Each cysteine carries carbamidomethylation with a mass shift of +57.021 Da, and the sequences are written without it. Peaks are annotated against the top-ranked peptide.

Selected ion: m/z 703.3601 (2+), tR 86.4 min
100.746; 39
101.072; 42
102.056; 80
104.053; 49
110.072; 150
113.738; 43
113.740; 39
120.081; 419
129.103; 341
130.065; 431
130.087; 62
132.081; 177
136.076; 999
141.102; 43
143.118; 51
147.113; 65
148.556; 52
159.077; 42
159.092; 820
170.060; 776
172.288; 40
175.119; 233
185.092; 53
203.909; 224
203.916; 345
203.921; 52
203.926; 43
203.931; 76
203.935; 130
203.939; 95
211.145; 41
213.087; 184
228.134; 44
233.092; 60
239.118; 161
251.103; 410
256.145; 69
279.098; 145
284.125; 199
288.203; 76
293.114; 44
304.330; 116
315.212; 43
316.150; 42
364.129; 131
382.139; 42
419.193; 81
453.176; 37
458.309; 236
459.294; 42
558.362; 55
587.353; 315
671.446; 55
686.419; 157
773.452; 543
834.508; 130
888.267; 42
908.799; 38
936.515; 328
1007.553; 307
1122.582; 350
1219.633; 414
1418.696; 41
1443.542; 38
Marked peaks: 175.119 is y(1)+; 288.203 is y(2)+; 458.309 is y(4)+; 587.353 is y(5)+; 686.419 is y(6)+; 773.452 is y(7)+; 936.515 is y(8)+; 1007.553 is y(9)+; 1122.582 is y(10)+; 1219.633 is y(11)+; 256.145 is a(2)+; 185.092 is int(PD-CO); 213.087 is int(PD); 233.092 is int(YS-H2O); 251.103 is int(YS); 284.125 is int(PDA); 316.150 is int(SVE); 102.056 is immonium E; 136.076 is immonium Y; 159.092 is immonium W
Shortlist:
1) WPDAYSVEGILR, almost certain, 99%
Modifications: none | Elemental formula: C65H96N16O19 | Calculated monoisotopic mass: 1404.7038 Da | Mass error: +1.3 ppm | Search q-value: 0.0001 | Precursor neutral mass: 1404.706 Da | Residues whose order the peaks leave open: G9-I10

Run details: The digestion used trypsin. Measured on Q Exactive.